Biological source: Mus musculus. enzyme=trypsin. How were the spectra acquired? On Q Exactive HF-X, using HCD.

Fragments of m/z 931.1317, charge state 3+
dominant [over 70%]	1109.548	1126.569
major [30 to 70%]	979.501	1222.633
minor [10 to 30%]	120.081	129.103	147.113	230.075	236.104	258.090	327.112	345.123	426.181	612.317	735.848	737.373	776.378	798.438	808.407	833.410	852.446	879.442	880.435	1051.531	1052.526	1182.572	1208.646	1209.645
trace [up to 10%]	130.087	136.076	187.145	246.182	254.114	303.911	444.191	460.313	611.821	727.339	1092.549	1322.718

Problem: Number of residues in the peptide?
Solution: 25 residues long.

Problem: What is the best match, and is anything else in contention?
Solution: DNVPFHGLVFPC[Carbamidomethyl]SVLGAEDNYTLVK
Posterior probability: 99%

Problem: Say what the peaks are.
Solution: 147.113 [y1], 246.182 [y2], 460.313 [y4], 852.446 [y7], 1052.526 [y9], 1109.548 [y10], 1222.633 [y11], 611.821 [y11^2], 833.410 [y15^2], 230.075 [b2], 880.435 [b8], 979.501 [b9], 1126.569 [b10], 612.317 [b11^2], 735.848 [b13^2], 129.103 [y1-H2O], 130.087 [y1-NH3], 727.339 [b13-NH3^2], 776.378 [b14-H2O^2], 258.090 [int. PC[Carbamidomethyl]], 327.112 [int. PC[Carbamidomethyl]S-H2O], 345.123 [int. PC[Carbamidomethyl]S], 444.191 [int. PC[Carbamidomethyl]SV], 120.081 [imm(F)], 136.076 [imm(Y)]
Apparently also in the isolation window: EKLC[Carbamidomethyl]YVALDFENEMATAASSSSLEK, charge 3, m/z 931.77; its peaks: 737.373 [y7], 808.407 [y8], 879.442 [y9], 1051.531 [y11], 1182.572 [y12]